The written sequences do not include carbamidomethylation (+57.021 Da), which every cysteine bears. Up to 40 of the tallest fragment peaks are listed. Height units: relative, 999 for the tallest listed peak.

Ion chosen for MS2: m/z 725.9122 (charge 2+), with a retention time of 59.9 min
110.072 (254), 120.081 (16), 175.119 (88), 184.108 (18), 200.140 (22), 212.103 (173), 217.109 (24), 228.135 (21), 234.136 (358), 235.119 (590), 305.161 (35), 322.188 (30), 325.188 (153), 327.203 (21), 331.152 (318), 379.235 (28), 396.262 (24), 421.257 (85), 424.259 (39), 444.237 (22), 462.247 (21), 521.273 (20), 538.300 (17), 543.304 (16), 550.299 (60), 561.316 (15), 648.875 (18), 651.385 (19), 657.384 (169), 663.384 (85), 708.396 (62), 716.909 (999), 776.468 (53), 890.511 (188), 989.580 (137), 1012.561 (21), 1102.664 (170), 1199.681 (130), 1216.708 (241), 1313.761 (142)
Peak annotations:
ion	m/z
y1	175.119
y2	322.188
y3	421.257
y4	550.299
y5	663.384
y6	776.468
y7	890.511
y8	989.580
y9	1102.664
y10	1216.708
y11	1313.761
y11++	657.384
b2	235.119
b4	462.247
b5	561.316
y2-NH3	305.161
y10-NH3	1199.681
y11-NH3++	648.875
b2-H2O	217.109
b3-H2O	331.152
b4-H2O	444.237
b5-H2O	543.304
b9-H2O	1012.561
p-H2O++	716.909
internal PN-CO	184.108
internal NL-CO	200.140
internal PN	212.103
internal NL	228.135
internal PNL	325.188
internal NLV	327.203
internal PNLV	424.259
internal PNLVN	538.300
internal PNLVNL	651.385
immonium H	110.072
immonium F	120.081
Shortlist:
- HPNLVNLIEVFR (confidence 0.50)
- HPNLVNLLEVFR (confidence 0.50)
Observed mass: 1449.810 Da

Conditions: Sample source (organism): Homo sapiens. Peptides were produced with trypsin as the protease. Ions fragmented via HCD.